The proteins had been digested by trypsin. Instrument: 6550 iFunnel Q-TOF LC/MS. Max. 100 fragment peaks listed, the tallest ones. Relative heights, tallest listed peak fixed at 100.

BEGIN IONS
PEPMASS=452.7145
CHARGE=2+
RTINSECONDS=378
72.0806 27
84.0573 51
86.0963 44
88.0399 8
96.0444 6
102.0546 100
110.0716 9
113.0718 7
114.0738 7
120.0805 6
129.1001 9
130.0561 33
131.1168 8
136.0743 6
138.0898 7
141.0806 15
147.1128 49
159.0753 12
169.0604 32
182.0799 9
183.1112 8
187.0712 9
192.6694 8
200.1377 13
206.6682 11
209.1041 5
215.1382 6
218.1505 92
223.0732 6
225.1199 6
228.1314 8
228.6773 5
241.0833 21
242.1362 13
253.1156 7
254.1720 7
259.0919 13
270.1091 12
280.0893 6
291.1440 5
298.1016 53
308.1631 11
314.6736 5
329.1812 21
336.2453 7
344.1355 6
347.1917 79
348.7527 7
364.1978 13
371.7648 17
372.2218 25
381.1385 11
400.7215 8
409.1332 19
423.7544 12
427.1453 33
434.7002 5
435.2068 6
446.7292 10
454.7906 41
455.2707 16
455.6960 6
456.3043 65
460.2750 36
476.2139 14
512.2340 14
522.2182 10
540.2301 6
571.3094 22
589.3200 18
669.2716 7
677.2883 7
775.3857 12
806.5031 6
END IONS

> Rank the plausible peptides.
  EGEEIEAK: 0.99

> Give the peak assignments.
147.11 y1 | 218.15 y2 | 347.19 y3 | 460.28 y4 | 589.32 y5 | 775.39 y7 | 187.07 b2 | 200.14 y2-H2O | 329.18 y3-H2O | 571.31 y5-H2O | 169.06 b2-H2O | 298.10 b3-H2O | 427.15 b4-H2O | 540.23 b5-H2O | 669.27 b6-H2O | 102.05 a1 | 159.08 a2 | 241.08 int(EE-H2O) | 259.09 int(EE) | 86.10 imm(L/I)

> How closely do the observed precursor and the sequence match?
Calculated m/z 452.7165 implies an error of -4.5 ppm.